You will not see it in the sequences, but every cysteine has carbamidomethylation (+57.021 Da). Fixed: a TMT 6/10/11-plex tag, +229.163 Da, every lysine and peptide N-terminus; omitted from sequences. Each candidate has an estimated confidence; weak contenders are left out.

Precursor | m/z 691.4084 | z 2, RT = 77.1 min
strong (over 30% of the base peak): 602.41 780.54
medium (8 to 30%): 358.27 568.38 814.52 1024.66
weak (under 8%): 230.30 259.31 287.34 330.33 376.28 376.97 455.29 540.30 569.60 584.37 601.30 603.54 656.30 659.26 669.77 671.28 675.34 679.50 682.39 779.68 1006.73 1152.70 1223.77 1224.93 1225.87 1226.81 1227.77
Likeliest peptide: GAPIPDPEK (0.99)
Formula: C57[13C]8H106N12[15N]2O18
Monoisotopic mass: 1380.8019 Da
Precursor error: +0.3 ppm
Share of listed intensity explained: 86%
Bonds covered: 5 of 8
Species: Paratrimastix pyriformis
Observed mass: 1380.802 Da
Stretches of unproven order: P3-I4, P5-D6, P7-E8
Assignments:
| m/z | ion |
|---|---|
| 376.28 | y1+ |
| 602.41 | y3+ |
| 814.52 | y5+ |
| 1024.66 | y7+ |
| 287.34 | b1+ |
| 358.27 | b2+ |
| 568.38 | b4+ |
| 780.54 | b6+ |
| 259.31 | a1+ |
| 330.33 | a2+ |
| 682.39 | prec-H2O++ |
| 603.54 | y3+ 13C |

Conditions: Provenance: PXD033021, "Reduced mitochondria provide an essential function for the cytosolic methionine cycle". Origin (species): Paratrimastix pyriformis. Sample details: material: cells; tmt channels: differential centrifugation subcellular fractions (LOPIT). For digestion, trypsin was used. MS instrument: Orbitrap Fusion | fragmentation: CID. The fragment scans are low resolution (about ±0.5 m/z).